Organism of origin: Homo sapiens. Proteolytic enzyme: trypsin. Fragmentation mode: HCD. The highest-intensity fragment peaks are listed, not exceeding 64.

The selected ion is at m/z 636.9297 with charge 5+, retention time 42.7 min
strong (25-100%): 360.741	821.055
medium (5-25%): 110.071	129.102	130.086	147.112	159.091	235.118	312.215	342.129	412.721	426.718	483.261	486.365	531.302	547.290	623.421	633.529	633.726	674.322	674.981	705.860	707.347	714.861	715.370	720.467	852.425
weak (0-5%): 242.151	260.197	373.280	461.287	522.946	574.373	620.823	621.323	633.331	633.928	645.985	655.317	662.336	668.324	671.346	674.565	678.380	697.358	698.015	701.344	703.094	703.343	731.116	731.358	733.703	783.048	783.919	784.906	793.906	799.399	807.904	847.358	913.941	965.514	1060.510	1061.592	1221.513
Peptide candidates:
#1 ATGREVTHIQFTSWPDHGVPEDPHLLLK	0.99
PTMs: none
Molecular formula: C144H218N40O42
Calculated monoisotopic mass: 3179.6152 Da
Precursor error: -1.0 ppm
Explained intensity: 85%
Backbone bonds with an ion: 18 of 27
Observed mass: 3179.612 Da
Order not shown by the fragments: A1-T7, P15-D16, P20-D22
Fragment assignments:
- 360.741: y6^2
- 821.055: b22^3
- 426.718: b8^2
- 707.347: b19^3
- 110.071: imm H
- 531.302: y9^2
- 147.112: y1
- 342.129: internal-PED
- 674.322: b18^3
- 547.290: b10^2
- 129.102: y1-18
- 852.425: b8
- 715.370: b7
- 714.861: b13^2
- 235.118: internal-PH
- 130.086: y1-17
- 312.215: y5^2
- 486.365: y4
- 633.726: p-17^5 isotope
- 623.421: y5
- 159.091: imm W
- 705.860: b13-18^2
- 483.261: b9^2
- 633.529: p-17^5
- 1061.592: y9
- 1060.510: b19^2
- 913.941: b16^2
- 621.323: b11^2 isotope
- 620.823: b11^2
- 522.946: y14^3
- 260.197: y2
- 965.514: b9
- 655.317: b17^3
- 783.919: y14^2
- 461.287: internal-PHLL
- 671.346: b12^2
- 807.904: b14^2
- 574.373: internal-PHLLL
- 697.358: b7-18
- 373.280: y3
- 242.151: internal-IQ
- 662.336: b12-18^2
- 633.331: p-18^5
- 633.928: p-17^5 2nd isotope